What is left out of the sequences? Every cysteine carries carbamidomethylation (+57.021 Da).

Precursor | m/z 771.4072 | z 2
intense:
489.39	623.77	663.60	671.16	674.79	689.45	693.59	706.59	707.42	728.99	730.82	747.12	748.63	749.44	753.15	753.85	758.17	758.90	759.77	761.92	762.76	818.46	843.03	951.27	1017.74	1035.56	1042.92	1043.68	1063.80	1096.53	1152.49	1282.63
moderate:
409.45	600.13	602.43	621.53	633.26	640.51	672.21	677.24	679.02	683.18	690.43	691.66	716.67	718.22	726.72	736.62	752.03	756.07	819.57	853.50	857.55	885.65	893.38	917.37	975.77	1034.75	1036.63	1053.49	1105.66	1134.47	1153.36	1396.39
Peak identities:
  1152.49 b11
  1035.56 b10-H2O
  818.46 y7
  489.39 y4
  623.77 y11++
  689.45 y6
  1036.63 b10-H2O isotope
  602.43 y5
  1153.36 b11 isotope
  917.37 y8
  853.50 b8
  409.45 b4
  819.57 y7 isotope
  1053.49 b10
What it could be:
* [-17.0265]-QALIDTVESLVENK - 0.99
Formula: C67H112N16O25 | Mass error: +0.9 ppm | Intensity explained: 21%

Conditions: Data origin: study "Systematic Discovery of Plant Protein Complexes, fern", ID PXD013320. The sample was prepared from Ceratopteris richardii. Sample details: run type: fraction series; material: frond extract; extract: native extract, size exclusion chromatography. Protein cleavage by trypsin. Mass spectrometer: Orbitrap Fusion. Fragments were measured at unit resolution, so match them within 0.5 m/z.